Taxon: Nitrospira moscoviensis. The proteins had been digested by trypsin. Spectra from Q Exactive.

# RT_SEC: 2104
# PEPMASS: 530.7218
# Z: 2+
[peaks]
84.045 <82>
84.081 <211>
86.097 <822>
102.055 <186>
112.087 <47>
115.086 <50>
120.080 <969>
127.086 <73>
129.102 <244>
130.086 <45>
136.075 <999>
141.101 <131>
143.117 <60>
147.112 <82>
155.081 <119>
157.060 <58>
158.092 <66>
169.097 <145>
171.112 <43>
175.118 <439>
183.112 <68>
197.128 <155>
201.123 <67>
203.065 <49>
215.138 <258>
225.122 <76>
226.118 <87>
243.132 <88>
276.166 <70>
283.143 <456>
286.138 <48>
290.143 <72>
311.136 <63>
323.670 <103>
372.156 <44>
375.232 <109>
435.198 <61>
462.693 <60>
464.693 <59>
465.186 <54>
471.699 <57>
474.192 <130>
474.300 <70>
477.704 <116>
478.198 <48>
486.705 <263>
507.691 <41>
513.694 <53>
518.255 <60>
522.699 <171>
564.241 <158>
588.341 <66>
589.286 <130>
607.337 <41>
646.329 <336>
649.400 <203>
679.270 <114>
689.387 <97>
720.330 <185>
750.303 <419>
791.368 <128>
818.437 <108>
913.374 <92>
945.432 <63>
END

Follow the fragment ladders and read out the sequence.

A precursor at m/z 530.7218 with charge 2+ means a neutral mass of 1059.429 Da.

Take water plus a proton (19.018) as the start and read the y series from the C-terminus:
y1 175.118: +156.100 = R
y3 435.198: +260.080 = possibly E + M
y4 564.241: +129.043 = E
y5 679.270: +115.029 = D
y6 750.303: +71.033 = A
y7 913.374: +163.071 = Y
Subtracting the last y ion from MH+: 147.06 = F

From these steps alone: FYADE<260.080>R.

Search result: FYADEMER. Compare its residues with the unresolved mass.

ME accounts for the 260.080 gap (calc. 260.083).
Its calculated mass is 1059.433 Da, and the precursor gives 1059.429.

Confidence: confident
Annotation:
imm. E-H2O 84.045
imm. E 102.055
imm. R-NH3 112.087
imm. F 120.080
imm. Y 136.075
y1-NH3 158.092
y1 175.118
a2 283.143
b2 311.136
y3 435.198
y4 564.241
y5 679.270
y6 750.303
y7 913.374
Further peaks fit a co-eluting peptide: IGPAMAVEDR, charge 2, m/z 529.77; its peaks: b2 171.112, y2 290.143, y4 518.255, y5 589.286, y6 720.330, y7 791.368